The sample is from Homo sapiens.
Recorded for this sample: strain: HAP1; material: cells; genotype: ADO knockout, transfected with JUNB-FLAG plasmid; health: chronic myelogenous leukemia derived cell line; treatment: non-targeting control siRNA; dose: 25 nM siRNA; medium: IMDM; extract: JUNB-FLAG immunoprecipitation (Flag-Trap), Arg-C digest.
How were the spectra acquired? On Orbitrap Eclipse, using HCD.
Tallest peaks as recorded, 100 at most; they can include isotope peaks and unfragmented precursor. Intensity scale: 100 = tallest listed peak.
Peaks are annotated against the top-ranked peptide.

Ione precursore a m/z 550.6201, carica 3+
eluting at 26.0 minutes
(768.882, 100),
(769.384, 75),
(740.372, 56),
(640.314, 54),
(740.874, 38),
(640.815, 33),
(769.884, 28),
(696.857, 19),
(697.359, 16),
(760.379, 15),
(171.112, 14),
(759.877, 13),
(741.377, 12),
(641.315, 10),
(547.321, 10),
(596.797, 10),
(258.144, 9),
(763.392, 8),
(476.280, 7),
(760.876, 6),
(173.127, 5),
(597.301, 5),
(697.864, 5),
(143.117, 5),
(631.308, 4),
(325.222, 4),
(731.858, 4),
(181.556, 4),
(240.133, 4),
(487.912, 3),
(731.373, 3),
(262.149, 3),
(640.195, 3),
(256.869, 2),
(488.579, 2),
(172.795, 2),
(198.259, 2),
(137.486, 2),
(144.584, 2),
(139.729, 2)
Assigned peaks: 262.149: y2 +SR, 476.280: y4 +TI, 547.321: y5 +A, 763.392: y7 +SE, 596.797: y11²⁺, 640.314: y12²⁺ +S, 696.857: y13²⁺ +L, 740.372: y14²⁺ +S, 768.882: y15²⁺ +G, 171.112: b2 +LG, 258.144: b3 +S, 631.308: y12-H2O²⁺, 731.373: y14-H2O²⁺, 731.858: y14-NH3²⁺, 759.877: y15-H2O²⁺, 760.379: y15-NH3²⁺, 240.133: b3-H2O, 143.117: a2, 597.301: y11²⁺ iso1, 640.815: y12²⁺ iso1, 641.315: y12²⁺ iso2, 697.359: y13²⁺ iso1, 697.864: y13²⁺ iso2, 740.874: y14²⁺ iso1, 741.377: y14²⁺ iso2, 760.876: y15-NH3²⁺ iso1, 769.384: y15²⁺ iso1, 769.884: y15²⁺ iso2
Best candidate: LGSLSARSDSEATISR (confidence 0.99)
Mods: none | Elemental formula: C66H116N22O27 | Monoisotopic mass: 1648.8380 Da | Precursor error: +0.3 ppm | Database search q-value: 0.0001 | Neutral mass: 1648.838 Da